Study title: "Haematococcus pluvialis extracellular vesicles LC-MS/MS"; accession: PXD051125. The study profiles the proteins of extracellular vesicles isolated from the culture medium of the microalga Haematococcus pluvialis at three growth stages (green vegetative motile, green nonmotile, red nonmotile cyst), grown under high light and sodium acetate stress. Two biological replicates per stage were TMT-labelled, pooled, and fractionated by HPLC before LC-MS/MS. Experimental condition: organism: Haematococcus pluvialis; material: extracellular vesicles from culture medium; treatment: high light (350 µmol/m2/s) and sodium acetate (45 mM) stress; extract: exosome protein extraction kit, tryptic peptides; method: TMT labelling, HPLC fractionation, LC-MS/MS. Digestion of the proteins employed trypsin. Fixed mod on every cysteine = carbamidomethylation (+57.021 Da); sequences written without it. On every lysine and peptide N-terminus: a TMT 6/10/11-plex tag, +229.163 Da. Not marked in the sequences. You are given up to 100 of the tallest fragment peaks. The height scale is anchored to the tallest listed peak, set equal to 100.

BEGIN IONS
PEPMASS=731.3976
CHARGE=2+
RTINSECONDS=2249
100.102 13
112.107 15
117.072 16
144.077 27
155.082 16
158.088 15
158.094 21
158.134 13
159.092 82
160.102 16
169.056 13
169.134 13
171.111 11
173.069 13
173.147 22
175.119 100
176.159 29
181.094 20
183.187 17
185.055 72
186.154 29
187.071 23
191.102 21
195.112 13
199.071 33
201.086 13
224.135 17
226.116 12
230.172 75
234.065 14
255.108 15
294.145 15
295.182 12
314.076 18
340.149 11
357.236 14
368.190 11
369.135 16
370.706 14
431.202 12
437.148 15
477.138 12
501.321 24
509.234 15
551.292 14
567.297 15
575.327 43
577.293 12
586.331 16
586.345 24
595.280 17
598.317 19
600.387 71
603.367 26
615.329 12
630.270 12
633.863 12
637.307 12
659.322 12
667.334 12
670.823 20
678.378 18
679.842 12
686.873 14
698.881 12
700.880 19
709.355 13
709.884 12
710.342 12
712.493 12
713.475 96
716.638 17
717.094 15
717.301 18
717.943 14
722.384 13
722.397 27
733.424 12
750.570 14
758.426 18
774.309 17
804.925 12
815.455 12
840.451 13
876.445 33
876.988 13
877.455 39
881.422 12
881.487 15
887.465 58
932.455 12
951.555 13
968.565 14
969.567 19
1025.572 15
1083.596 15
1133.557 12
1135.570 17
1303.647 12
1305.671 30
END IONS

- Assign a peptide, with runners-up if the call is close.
  VAADTAEITWR, 0.98

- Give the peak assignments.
  y(1)-NH3 = 158.094, W immonium = 159.092, y(1) = 175.119, tag ion = 230.172, y(4) = 575.327, b(4) = 586.345, precursor-H2O++ = 722.397, b(6) = 758.426, y(7) = 876.445, b(7) = 887.465, b(9)-H2O = 1083.596, y(10) = 1133.557

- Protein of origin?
  Elongator complex protein 1 (HaLaN_18597, A0A699ZGH5, Haematococcus lacustris), residues 46 to 56.

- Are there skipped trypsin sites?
  Zero missed sites.

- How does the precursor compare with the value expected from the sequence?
  From the calculated m/z, 731.3986, an error of -1.4 ppm follows.